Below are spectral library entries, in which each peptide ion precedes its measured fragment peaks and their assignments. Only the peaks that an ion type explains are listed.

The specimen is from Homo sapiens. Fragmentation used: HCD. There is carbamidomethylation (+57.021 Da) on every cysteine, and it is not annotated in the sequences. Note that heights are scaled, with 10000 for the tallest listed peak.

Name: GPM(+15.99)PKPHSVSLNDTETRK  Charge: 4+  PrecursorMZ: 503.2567
110.071: 944 H immonium; 127.086: 3469 a2; 129.102: 4065 y1-H2O; 155.081: 2931 b2; 226.154: 2250 internal-PK
302.115: 2076 b3; 317.679: 6653 y5++; 381.190: 898 b7++; 404.260: 5866 y3; 424.706: 987 b8++
432.218: 877 y7++; 465.239: 942 b9-H2O++; 487.256: 2807 precursor-CH4SO++++; 487.510: 3260 precursor-CH4SO++++ isotope; 488.750: 1284 y8++
488.999: 2415 y17++++; 489.252: 2433 y17++++ isotope; 493.245: 1040 b14+++; 495.251: 2539 y13+++; 498.754: 2750 precursor-H2O++++
499.005: 4016 precursor-NH3++++; 508.751: 4204 b10-H2O++; 515.292: 1060 y4-H2O; 517.757: 4761 b10++; 532.271: 3229 y9++
533.302: 10000 y4; 565.294: 1237 b11-H2O++; 570.301: 2300 y15+++; 581.800: 2215 y10++; 619.314: 1940 y16+++
625.321: 893 y11++; 631.322: 3901 b12++; 634.349: 3968 y5; 679.827: 2554 b13-H2O++; 684.839: 922 y12-H2O++
688.830: 3366 b13++; 733.871: 1060 y13-NH3++; 742.379: 4821 y13++; 749.384: 3671 y6; 863.429: 1289 y7
How sure: very strong, 99%